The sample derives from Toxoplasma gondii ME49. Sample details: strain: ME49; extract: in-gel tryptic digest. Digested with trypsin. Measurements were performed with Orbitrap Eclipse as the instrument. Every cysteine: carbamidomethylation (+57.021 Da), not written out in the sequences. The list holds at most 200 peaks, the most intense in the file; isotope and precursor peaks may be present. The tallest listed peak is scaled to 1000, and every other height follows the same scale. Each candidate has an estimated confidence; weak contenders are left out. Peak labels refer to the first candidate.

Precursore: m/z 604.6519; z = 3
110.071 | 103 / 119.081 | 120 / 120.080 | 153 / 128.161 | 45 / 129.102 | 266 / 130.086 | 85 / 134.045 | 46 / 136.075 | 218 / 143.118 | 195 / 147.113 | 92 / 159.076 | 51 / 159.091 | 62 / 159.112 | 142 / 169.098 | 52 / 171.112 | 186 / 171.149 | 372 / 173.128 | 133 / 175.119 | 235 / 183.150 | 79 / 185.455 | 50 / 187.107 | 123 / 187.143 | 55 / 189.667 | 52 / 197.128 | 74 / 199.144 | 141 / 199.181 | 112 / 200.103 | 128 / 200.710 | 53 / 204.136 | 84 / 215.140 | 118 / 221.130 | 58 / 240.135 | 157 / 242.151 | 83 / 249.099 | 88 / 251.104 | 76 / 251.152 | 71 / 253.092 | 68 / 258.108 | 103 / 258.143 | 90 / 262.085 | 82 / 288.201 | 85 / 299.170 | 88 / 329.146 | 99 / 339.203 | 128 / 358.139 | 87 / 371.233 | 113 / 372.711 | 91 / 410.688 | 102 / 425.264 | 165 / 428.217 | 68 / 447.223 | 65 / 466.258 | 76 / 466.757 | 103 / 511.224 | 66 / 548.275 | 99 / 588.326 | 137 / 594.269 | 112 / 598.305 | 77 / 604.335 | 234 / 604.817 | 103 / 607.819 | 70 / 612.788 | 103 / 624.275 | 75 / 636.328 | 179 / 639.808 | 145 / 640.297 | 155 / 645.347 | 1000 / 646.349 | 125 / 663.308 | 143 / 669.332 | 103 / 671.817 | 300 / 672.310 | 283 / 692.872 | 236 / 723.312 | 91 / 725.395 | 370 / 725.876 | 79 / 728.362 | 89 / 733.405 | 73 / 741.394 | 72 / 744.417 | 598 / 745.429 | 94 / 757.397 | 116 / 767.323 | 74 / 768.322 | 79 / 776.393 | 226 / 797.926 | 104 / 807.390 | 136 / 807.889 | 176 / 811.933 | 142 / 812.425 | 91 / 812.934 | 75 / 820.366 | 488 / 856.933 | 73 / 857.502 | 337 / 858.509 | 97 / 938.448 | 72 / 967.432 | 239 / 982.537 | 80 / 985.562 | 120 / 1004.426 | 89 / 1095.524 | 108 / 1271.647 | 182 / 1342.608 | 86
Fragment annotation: 645.347 y5, 744.417 y6, 857.502 y7, 692.872 y12^2, 175.119 y1, 136.075 imm Y, 143.118 a2, 171.112 b2, 1271.647 y11, 636.328 y11^2, 425.264 y3, 588.326 y4, 646.349 y5 13C, 985.562 y8, 757.397 y13^2, 110.071 imm H, 329.146 AQE internal, 858.509 y7 13C, 372.711 y6^2, 299.170 b3, 358.139 NDQ internal, 288.201 y2, 856.933 y15^2, 607.819 y10^2, 428.217 b4
Putative IDs:
* VAQELGNDQLVGYHIR (prob. 99%)
Molecular formula: C79H126N24O25
Mass error: +0.7 ppm
Bond coverage: 14 of 15
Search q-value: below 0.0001
Order not shown by the fragments: N7-D8